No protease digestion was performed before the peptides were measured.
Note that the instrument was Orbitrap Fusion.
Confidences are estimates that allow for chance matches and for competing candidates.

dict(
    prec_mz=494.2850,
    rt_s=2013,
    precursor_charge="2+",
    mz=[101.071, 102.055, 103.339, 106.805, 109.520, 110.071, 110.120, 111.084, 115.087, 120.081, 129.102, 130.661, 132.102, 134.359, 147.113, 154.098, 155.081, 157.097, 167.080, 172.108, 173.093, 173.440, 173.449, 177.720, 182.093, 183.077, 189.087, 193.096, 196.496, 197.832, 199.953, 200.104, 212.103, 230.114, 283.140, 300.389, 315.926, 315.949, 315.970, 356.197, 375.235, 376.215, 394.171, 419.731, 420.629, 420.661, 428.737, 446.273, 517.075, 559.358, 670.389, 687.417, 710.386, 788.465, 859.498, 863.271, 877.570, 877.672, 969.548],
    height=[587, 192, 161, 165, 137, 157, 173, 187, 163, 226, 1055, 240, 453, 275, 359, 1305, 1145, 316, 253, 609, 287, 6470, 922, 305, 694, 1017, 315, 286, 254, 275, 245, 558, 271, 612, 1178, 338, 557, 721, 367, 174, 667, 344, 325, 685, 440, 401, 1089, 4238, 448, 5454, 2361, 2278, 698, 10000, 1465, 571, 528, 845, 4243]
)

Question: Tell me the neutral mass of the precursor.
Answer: A neutral mass of 986.555 Da follows from (m/z − 1.00728) × 2.

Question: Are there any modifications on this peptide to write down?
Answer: The answer is no.

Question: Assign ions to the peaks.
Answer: y1 = 132.102; y3 = 375.235; y4 = 446.273; y5 = 559.358; y6 = 687.417; y7 = 788.465; y8 = 859.498; b2 = 200.104; b8++ = 428.737; y6-NH3 = 670.389; b2-H2O = 182.093; b2-NH3 = 183.077; b3-H2O = 283.140; b7-H2O++ = 376.215; b8-H2O++ = 419.731; a1 = 101.071; a2 = 172.108; int. AT-H2O = 155.081; int. AT = 173.093; int. TQ-H2O = 212.103; int. TQ = 230.114

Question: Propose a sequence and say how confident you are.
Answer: QATQLARSL (0.99)

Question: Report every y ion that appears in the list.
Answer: y1, y3, y4, y5, y6, y7 and y8.

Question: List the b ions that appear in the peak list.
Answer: b2 and b8.

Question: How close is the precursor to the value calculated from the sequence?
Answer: Theoretical m/z = 494.2827, thus error = +4.6 ppm.

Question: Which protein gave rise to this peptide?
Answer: Thiosulfate:glutathione sulfurtransferase (TSTD1, Q8NFU3), residues 87 to 95.